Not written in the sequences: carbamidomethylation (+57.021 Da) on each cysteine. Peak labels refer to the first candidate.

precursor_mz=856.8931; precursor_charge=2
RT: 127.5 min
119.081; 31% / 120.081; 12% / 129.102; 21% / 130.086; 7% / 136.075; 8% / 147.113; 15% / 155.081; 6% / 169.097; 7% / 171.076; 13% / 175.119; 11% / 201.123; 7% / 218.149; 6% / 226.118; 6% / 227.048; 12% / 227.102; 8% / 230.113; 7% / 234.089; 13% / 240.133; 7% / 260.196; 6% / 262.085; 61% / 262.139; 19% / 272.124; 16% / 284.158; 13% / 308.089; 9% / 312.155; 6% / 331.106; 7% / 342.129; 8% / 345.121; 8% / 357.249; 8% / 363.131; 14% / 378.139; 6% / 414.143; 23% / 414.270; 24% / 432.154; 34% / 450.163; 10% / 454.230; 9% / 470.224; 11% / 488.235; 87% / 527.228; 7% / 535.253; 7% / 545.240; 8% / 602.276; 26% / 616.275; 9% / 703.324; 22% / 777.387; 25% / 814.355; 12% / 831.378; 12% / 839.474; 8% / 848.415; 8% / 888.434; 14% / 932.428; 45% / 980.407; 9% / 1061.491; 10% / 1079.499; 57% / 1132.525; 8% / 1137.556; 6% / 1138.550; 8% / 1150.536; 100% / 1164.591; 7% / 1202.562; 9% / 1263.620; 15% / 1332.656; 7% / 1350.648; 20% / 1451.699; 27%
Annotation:
y10 1150.54
y4 488.24
b2 262.09
y9 1079.50
y8 932.43
b4-H2O 432.15
y13 1451.70
y5 602.28
y6 703.32
y1-H2O 129.10
y12 1350.65
y2 262.14
y1 147.11
y11 1263.62
b3 363.13
a2 234.09
y7 831.38
y7-NH3 814.36
immonium F 120.08
y4-H2O 470.22
b4 450.16
y9-H2O 1061.49
b6-H2O 616.28
int(PED) 342.13
b3-H2O 345.12
int(PE) 227.10
y10-H2O 1132.53
b5-H2O 545.24
y1-NH3 130.09
int(SI) 201.12
int(TQ) 230.11
Candidate peptides:
#1 TCTSIAFTQTNPEDK: 99%
Modifications: only the fixed ones
Calculated monoisotopic mass: 1711.7723 Da
Precursor mass error: -0.4 ppm
Backbone bonds with an ion: 12 of 14
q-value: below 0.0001
Protein match: 60S ribosomal protein L7a (rpl7a, Q6PBZ1)
Residues: 198-212
Organism: Danio rerio
Residues whose order the peaks leave open: T1-C2, P12-E13

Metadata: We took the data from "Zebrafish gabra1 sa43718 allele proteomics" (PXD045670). Organism of origin: Danio rerio. Conditions of this sample: material: whole brain homogenate. Protease for the digest: trypsin. Analysis was carried out on Q Exactive.